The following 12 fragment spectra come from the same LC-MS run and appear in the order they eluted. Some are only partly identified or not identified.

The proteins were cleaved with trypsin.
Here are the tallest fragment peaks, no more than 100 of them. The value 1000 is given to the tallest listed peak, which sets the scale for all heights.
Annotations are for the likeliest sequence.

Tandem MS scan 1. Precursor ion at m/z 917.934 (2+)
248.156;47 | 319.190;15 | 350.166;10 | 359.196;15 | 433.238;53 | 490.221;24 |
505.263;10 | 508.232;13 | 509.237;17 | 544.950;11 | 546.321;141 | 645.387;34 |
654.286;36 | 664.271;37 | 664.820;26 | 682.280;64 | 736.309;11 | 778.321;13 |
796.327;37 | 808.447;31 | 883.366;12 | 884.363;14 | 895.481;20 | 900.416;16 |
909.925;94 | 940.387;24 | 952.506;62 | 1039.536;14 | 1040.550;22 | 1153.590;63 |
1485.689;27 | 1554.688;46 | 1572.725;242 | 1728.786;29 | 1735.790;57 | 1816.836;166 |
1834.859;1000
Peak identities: nothing assigned
Putative peptide: no peptide assigned

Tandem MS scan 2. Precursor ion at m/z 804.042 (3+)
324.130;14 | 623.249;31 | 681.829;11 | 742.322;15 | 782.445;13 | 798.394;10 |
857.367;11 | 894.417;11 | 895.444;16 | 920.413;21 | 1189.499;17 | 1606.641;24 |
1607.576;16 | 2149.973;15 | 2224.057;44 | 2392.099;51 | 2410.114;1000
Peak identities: 782.445 -> y7+ | 2224.057 -> y21+ | 324.130 -> b3+ +ADH | 623.249 -> b7+ | 920.413 -> b10+ +PSI | 2149.973 -> b21+ | 2410.114 -> precursor+
Putative peptide: ADHGNGAPSIEGTYEESHAIINK
Probability correct: 90%
Other possibilities: nothing close

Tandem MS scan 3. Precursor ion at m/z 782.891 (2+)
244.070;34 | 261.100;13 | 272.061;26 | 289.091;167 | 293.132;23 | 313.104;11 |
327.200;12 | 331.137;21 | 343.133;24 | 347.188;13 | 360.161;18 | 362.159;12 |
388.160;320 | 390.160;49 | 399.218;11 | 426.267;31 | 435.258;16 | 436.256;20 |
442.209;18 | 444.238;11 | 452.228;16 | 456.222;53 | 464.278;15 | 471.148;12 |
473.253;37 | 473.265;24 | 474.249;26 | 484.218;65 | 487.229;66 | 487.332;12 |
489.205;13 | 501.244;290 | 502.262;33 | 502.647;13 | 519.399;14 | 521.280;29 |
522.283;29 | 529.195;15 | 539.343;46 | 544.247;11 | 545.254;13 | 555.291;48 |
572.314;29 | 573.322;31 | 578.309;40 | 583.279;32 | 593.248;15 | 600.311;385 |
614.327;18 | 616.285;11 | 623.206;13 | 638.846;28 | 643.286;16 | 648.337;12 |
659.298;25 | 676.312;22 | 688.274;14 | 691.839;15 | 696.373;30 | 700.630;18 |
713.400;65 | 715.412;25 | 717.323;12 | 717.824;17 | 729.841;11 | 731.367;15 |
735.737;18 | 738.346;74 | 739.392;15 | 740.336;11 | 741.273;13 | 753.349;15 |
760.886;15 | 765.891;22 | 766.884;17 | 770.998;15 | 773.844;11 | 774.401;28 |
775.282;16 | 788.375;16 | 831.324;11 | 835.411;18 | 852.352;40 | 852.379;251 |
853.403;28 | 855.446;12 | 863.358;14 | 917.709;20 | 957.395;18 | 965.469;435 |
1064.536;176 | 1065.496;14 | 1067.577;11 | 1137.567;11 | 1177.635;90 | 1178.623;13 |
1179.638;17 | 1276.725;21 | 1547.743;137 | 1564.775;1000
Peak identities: 521.280 -> y5+ | 578.309 -> y6+ +G | 738.346 -> y7+ +C[Carbamidomethyl] | 852.379 -> y8+ +N | 965.469 -> y9+ +I | 1064.536 -> y10+ +V | 1177.635 -> y11+ +L | 638.846 -> y12++ +V | 289.091 -> b2+ +[Carbamyl]-MN | 388.160 -> b3+ +V | 501.244 -> b4+ +L | 600.311 -> b5+ +V | 713.400 -> b6+ +I | 484.218 -> b4-NH3+ | 583.279 -> b5-NH3+ | 696.373 -> b6-NH3+ | 261.100 -> a2+ | 360.161 -> a3+ | 473.253 -> a4+ | 1564.775 -> precursor+ | 327.200 -> NVL internal | 426.267 -> NVLV internal | 487.229 -> VINC[Carbamidomethyl] internal
Putative peptide: [Carbamyl]-MNVLVINC[Carbamidomethyl]GSSSLK
Probability correct: 80%
Other possibilities: nothing close

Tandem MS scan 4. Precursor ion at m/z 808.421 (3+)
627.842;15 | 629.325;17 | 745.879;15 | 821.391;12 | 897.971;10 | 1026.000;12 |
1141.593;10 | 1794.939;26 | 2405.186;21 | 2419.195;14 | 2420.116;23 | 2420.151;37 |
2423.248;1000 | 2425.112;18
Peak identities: 1141.593 -> y11+ | 627.842 -> y12++ +L | 1794.939 -> y18+ | 897.971 -> y18++ | 629.325 -> b5+ | 745.879 -> b14++ | 1026.000 -> b20++ | 2423.248 -> precursor+
Putative peptide: [Carbamidomethyl]-VSEQKPVTAGDLHAEGAMTALLK
Probability correct: 30%
Other possibilities: nothing close

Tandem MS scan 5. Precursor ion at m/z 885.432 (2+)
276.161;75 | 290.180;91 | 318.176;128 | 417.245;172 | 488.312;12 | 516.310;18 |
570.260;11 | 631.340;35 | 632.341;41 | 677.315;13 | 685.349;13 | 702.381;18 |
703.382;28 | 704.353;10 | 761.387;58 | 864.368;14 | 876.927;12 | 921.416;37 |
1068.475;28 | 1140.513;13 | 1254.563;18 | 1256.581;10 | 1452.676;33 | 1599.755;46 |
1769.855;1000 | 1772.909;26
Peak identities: 276.161 -> y2+ +TR | 704.353 -> y6+ | 761.387 -> y7+ +G | 921.416 -> y8+ +C[Carbamidomethyl] | 1068.475 -> y9+ +F | 570.260 -> y10++ +A | 1254.563 -> y11+ +D | 677.315 -> y12++ +V | 1452.676 -> y13+ +V | 1599.755 -> y14+ +F | 318.176 -> b2+ +[Carbamidomethyl]-LF | 417.245 -> b3+ +V | 516.310 -> b4+ +V | 631.340 -> b5+ +D | 702.381 -> b6+ +A | 290.180 -> a2+ | 876.927 -> precursor-NH3++ | 1769.855 -> precursor+
Putative peptide: [Carbamidomethyl]-LFVVDAFC[Carbamidomethyl]GANKDTR
Probability correct: 90%
Other possibilities: nothing close

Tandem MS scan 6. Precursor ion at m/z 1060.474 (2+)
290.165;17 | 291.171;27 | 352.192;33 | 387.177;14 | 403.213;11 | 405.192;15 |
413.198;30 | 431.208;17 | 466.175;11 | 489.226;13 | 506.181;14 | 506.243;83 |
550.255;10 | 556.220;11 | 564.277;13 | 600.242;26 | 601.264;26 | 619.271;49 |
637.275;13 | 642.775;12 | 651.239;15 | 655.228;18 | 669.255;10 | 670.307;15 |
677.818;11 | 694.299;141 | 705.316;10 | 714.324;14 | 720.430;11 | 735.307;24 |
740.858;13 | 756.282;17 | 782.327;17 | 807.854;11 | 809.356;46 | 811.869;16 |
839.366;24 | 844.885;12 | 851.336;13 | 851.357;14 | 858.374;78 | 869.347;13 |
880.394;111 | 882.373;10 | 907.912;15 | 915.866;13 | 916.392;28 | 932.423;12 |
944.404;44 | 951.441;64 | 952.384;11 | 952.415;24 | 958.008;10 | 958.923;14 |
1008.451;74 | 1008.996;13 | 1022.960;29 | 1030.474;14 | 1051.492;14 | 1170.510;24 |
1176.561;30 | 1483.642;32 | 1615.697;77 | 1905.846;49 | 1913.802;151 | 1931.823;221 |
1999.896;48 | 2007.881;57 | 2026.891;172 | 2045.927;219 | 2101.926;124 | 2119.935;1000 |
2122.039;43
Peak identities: 290.165 -> y3+ +TLG | 405.192 -> y4+ +D | 506.243 -> y5+ +T | 637.275 -> y6+ +M | 694.299 -> y7+ +G | 944.404 -> y9+ +SY | 1905.846 -> y19+ | 352.192 -> b3+ +TLH | 564.277 -> b5+ +PD | 809.356 -> b7+ +NM | 880.394 -> b8+ +A | 951.441 -> b9+ +A | 1008.451 -> b10+ +G | 1176.561 -> b12+ +PA | 1483.642 -> b15+ +SYG | 807.854 -> b16++ +M | 858.374 -> b17++ +T | 1931.823 -> b19+ +DT | 1022.960 -> b20++ +L | 619.271 -> y6-H2O+ | 839.366 -> y8-H2O+ | 705.316 -> b14-NH3++ | 1913.802 -> b19-H2O+ | 2026.891 -> b20-H2O+ | 2119.935 -> precursor+ | 431.208 -> TDTL internal | 600.242 -> PDNMAA internal
Putative peptide: TLHPDNMAAGPASYGMTDTLG
Probability correct: 99%
Other possibilities: nothing close

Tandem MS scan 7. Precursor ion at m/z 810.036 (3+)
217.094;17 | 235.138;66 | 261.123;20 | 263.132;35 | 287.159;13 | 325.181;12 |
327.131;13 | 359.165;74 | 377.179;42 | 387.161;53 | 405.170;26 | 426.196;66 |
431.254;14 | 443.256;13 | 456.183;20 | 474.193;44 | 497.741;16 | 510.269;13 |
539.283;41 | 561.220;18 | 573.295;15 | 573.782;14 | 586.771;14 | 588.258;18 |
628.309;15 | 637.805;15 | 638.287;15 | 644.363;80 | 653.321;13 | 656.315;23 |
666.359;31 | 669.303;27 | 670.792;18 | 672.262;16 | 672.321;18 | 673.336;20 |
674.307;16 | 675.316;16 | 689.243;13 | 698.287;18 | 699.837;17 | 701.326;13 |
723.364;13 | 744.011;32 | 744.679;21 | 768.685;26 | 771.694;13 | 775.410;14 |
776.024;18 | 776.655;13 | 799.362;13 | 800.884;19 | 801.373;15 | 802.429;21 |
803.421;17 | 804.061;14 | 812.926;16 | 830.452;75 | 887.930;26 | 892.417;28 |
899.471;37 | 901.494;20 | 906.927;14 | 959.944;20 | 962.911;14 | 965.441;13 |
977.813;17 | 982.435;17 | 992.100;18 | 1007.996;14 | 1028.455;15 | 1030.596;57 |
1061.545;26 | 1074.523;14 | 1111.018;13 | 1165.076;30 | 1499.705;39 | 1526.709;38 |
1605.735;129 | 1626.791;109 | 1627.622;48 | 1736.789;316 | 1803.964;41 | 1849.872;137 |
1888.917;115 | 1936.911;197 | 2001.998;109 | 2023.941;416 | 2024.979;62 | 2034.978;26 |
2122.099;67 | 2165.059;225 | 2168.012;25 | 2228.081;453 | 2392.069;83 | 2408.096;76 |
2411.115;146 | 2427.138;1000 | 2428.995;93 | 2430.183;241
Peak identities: 431.254 -> y4+ | 802.429 -> y7+ +IEE | 899.471 -> y8+ +P | 672.321 -> y12++ | 1605.735 -> y14+ +FD | 1736.789 -> y15+ +M | 1849.872 -> y16+ +I | 1936.911 -> y17+ +S | 2023.941 -> y18+ +S | 405.170 -> b4+ | 959.944 -> y17-H2O++ | 387.161 -> b4-H2O+ | 474.193 -> b5-H2O+ | 561.220 -> b6-H2O+ | 674.307 -> b7-H2O+ | 377.179 -> a4+
Putative peptide: EAGFSSIMFDGSHYPIEENVAK
Probability correct: 90%
Other possibilities: nothing close

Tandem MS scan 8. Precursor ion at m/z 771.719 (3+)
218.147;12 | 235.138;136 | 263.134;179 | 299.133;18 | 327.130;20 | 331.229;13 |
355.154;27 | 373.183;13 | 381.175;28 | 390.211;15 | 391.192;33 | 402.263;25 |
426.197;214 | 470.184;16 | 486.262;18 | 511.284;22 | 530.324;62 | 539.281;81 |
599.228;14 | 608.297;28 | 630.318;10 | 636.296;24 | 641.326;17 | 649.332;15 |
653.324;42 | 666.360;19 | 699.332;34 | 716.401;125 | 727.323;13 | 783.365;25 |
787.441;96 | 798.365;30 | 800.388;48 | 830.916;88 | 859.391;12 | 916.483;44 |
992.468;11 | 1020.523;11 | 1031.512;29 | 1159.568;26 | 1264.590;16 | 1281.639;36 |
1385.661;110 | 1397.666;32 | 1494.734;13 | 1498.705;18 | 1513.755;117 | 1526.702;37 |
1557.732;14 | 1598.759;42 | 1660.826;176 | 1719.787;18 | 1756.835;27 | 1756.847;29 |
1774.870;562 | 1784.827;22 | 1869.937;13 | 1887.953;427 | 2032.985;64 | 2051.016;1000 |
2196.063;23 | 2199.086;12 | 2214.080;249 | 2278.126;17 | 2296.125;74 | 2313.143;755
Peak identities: nothing assigned
Putative peptide: unidentified

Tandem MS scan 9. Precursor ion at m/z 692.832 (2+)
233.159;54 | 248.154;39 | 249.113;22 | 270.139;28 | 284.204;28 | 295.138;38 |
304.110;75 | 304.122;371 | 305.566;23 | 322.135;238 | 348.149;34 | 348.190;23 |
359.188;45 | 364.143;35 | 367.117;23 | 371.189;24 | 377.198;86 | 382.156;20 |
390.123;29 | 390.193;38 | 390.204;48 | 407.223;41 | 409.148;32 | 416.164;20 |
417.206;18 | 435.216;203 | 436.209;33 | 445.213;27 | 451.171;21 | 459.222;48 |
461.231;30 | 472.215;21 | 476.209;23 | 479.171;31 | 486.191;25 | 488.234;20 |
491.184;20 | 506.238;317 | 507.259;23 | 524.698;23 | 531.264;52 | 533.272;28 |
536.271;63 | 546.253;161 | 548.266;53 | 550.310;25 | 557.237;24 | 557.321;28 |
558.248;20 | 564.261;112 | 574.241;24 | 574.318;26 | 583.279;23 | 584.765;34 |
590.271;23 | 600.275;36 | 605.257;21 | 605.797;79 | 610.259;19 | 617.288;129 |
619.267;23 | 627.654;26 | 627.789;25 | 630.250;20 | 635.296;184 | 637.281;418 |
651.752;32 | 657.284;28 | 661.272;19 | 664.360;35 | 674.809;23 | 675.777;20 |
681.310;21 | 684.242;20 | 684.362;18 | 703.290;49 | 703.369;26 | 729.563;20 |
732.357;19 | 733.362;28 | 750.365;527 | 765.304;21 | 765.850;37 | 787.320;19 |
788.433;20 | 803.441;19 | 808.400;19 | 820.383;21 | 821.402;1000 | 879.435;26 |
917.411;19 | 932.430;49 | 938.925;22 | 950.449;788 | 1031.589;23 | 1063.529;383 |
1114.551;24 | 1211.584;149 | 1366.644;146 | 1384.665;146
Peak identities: 248.154 -> y2+ +TK | 377.198 -> y3+ +E | 506.238 -> y4+ +E | 637.281 -> y5+ +M | 750.365 -> y6+ +I | 635.296 -> b6+ | 879.435 -> b8+ +IM | 359.188 -> y3-H2O+ | 488.234 -> y4-H2O+ | 619.267 -> y5-H2O+ | 732.357 -> y6-H2O+ | 417.206 -> y7-H2O++ | 531.264 -> y9-H2O++ | 617.288 -> b6-H2O+
Putative peptide: FSADLTIMEETK
Probability correct: 60%
Other possibilities: nothing close

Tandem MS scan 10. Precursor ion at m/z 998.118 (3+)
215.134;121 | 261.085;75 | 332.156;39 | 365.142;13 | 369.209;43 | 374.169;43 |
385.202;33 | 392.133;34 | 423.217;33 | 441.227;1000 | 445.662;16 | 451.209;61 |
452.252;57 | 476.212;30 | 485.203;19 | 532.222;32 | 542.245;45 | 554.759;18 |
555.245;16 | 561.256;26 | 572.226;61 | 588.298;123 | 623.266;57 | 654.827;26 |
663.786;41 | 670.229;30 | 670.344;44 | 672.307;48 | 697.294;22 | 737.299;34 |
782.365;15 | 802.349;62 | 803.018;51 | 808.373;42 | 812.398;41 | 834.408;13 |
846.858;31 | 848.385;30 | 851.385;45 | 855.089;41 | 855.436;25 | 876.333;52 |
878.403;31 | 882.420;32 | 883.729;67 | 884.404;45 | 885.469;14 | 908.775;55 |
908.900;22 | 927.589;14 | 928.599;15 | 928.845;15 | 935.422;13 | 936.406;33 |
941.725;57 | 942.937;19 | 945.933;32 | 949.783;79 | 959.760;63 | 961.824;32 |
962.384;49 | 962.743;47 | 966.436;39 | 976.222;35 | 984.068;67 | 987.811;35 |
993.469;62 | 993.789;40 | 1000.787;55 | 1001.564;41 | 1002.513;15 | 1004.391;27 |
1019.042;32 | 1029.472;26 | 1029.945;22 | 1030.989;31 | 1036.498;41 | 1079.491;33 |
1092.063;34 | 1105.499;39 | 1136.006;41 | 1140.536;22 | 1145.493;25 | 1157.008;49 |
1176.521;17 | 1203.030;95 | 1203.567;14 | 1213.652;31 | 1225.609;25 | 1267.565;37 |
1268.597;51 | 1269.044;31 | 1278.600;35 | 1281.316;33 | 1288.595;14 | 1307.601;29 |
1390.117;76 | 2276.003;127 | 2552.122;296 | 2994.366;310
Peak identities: 441.227 -> y4+ | 588.298 -> y5+ +F | 848.385 -> y7+ +ME | 935.422 -> y8+ +S | 812.398 -> y14++ | 623.266 -> b6+ | 802.349 -> b14++ | 1029.472 -> b18++ | 2276.003 -> b20+ +SM | 1203.030 -> b21++ +E | 2552.122 -> b22+ +F | 423.217 -> y4-H2O+ | 332.156 -> b3-H2O+ | 1267.565 -> b22-H2O++ | 374.169 -> EFP internal
Putative peptide: FTTTGDTIC[Carbamidomethyl]DEQHPVILESMEFPEPV
Probability correct: 90%
Other possibilities: nothing close

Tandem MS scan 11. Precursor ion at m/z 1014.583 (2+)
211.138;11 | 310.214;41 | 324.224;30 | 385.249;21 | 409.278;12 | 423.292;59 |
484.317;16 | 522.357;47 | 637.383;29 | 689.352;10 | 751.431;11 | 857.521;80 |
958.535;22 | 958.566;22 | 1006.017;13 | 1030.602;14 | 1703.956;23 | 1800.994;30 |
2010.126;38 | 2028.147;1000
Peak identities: 385.249 -> y3+ +RPI | 484.317 -> y4+ +V | 857.521 -> y7+ +PYL | 958.566 -> y8+ +T | 211.138 -> b2+ +IP | 324.224 -> b3+ +L | 423.292 -> b4+ +V | 522.357 -> b5+ +V | 637.383 -> b6+ +D | 751.431 -> b7+ +N | 1800.994 -> y16-NH3+ | 409.278 -> PLVV internal
Putative peptide: IPLVVDNTFATPYLVRPI
Probability correct: 90%
Other possibilities: nothing close

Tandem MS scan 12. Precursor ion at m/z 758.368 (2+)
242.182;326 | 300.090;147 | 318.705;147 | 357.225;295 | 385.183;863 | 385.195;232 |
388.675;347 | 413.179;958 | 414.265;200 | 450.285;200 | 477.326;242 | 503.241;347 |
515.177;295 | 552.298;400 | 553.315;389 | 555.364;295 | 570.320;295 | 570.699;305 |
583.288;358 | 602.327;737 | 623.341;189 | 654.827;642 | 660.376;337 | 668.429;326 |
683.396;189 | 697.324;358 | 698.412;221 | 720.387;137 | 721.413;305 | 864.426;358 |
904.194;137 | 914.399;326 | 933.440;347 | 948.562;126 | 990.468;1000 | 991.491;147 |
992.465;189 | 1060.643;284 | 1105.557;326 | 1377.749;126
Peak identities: 602.327 -> y5+ | 933.440 -> y8+ +AME | 990.468 -> y9+ +G | 413.179 -> b4+ | 583.288 -> b6+ +IG | 914.399 -> b9+ +AME
Putative peptide: C[Pyro-carbamidomethyl]VGIIGAMEQEVAR
Probability correct: 30%
Other possibilities: nothing close